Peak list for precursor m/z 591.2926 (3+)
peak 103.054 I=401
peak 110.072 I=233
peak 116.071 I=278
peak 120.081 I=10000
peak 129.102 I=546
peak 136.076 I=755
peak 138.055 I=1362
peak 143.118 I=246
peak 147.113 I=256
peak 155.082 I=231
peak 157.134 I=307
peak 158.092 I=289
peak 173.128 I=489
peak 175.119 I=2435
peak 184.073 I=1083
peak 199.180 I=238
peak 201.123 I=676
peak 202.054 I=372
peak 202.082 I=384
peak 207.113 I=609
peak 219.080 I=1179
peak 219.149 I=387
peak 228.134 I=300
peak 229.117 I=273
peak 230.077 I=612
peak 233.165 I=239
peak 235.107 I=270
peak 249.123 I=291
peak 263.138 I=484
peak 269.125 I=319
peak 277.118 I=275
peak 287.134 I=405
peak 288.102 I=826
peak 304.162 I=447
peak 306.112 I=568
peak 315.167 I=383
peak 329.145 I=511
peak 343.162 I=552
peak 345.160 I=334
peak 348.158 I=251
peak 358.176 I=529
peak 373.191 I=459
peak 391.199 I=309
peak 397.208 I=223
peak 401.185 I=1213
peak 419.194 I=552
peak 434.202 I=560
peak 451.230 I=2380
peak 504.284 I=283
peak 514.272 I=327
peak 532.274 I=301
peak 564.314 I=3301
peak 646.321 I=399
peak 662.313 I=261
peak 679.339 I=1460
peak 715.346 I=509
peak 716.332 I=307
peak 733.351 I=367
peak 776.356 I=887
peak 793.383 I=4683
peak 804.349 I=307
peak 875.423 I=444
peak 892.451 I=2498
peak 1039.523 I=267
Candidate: AM(ox)SILNSFVNDIFER (near certain, 99%)
Elemental formula: C78H122N20O25S; Monoisotopic mass: 1770.8611 Da; Cleavages seen: 13 of 14; Protein match: Histone H2B (hh2b, P37210); Taxon: Neurospora crassa; Order taken from the database: A1-M2
Assigned peaks:
peak 103.054 I=401 <?>
peak 110.072 I=233 <?>
peak 116.071 I=278 <?>
peak 120.081 I=10000 <imm(F)>
peak 129.102 I=546 <?>
peak 136.076 I=755 <?>
peak 138.055 I=1362 <?>
peak 143.118 I=246 <?>
peak 147.113 I=256 <?>
peak 155.082 I=231 <b2-64>
peak 157.134 I=307 <?>
peak 158.092 I=289 <y1-17>
peak 173.128 I=489 <internal SI-28>
peak 175.119 I=2435 <y1>
peak 184.073 I=1083 <internal NS-18>
peak 199.180 I=238 <?>
peak 201.123 I=676 <internal SI>
peak 202.054 I=372 <?>
peak 202.082 I=384 <internal NS>
peak 207.113 I=609 <internal SF-28>
peak 219.080 I=1179 <b2>
peak 219.149 I=387 <?>
peak 228.134 I=300 <internal LN>
peak 229.117 I=273 <internal DI>
peak 230.077 I=612 <internal ND>
peak 233.165 I=239 <?>
peak 235.107 I=270 <internal SF>
peak 249.123 I=291 <internal FE-28>
peak 263.138 I=484 <?>
peak 269.125 I=319 <?>
peak 277.118 I=275 <internal FE>
peak 287.134 I=405 <y2-17>
peak 288.102 I=826 <b3-18>
peak 304.162 I=447 <y2>
peak 306.112 I=568 <b3>
peak 315.167 I=383 <internal LNS>
peak 329.145 I=511 <internal VND>
peak 343.162 I=552 <internal NDI>
peak 345.160 I=334 <?>
peak 348.158 I=251 <internal M(ox)SI>
peak 358.176 I=529 <?>
peak 373.191 I=459 <?>
peak 391.199 I=309 <a4>
peak 397.208 I=223 <?>
peak 401.185 I=1213 <b4-18>
peak 419.194 I=552 <b4>
peak 434.202 I=560 <y3-17>
peak 451.230 I=2380 <y3>
peak 504.284 I=283 <a5>
peak 514.272 I=327 <b5-18>
peak 532.274 I=301 <b5>
peak 564.314 I=3301 <y4>
peak 646.321 I=399 <b6>
peak 662.313 I=261 <y5-17>
peak 679.339 I=1460 <y5>
peak 715.346 I=509 <b7-18>
peak 716.332 I=307 <b7-17>
peak 733.351 I=367 <b7>
peak 776.356 I=887 <y6-17>
peak 793.383 I=4683 <y6>
peak 804.349 I=307 <?>
peak 875.423 I=444 <y7-17>
peak 892.451 I=2498 <y7>
peak 1039.523 I=267 <y8>

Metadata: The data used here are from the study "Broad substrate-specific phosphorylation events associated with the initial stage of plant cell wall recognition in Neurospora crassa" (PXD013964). The sample was prepared from Neurospora crassa. Sample conditions: strain: FGSC 2489; genotype: wild type; medium: Vogel's salts, pre-grown on 2% sucrose; treatment: glucomannodextrins; dose: 2 mM; time: 2 minute. Peptides were generated by digestion with trypsin. Tandem mass spectra were obtained on Q Exactive.